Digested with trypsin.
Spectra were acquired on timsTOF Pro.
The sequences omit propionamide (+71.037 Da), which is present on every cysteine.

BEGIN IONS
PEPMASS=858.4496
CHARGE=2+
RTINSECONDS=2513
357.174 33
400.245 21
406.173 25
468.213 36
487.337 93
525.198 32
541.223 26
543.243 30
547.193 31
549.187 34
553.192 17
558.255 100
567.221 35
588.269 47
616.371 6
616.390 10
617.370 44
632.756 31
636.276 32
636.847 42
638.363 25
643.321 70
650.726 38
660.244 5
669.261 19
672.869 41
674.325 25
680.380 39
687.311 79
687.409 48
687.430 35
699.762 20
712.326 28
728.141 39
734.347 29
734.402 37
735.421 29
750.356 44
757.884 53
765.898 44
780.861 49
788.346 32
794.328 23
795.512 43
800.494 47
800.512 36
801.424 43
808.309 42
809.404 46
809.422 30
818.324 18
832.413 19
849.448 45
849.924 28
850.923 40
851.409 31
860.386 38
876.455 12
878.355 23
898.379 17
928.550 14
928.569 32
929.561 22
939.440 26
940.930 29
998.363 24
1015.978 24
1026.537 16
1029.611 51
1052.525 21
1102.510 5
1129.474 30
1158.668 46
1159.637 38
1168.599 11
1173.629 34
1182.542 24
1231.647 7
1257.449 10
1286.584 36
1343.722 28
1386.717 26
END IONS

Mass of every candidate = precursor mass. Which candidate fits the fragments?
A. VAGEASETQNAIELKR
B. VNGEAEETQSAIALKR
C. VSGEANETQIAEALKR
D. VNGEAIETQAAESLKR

Answer: C (VSGEANETQIAEALKR).

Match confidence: very high
Assignments: 487.337 is y4, 541.223 is b6-NH3, 558.255 is b6, 616.371 is y5, 636.847 is y11(2+), 687.409 is y6, 788.346 is b8, 800.494 is y7, 849.448 is prec-H2O(2+), 849.924 is prec-NH3(2+), 898.379 is b9-H2O, 928.550 is y8, 1029.611 is y9, 1158.668 is y10, 1343.722 is y12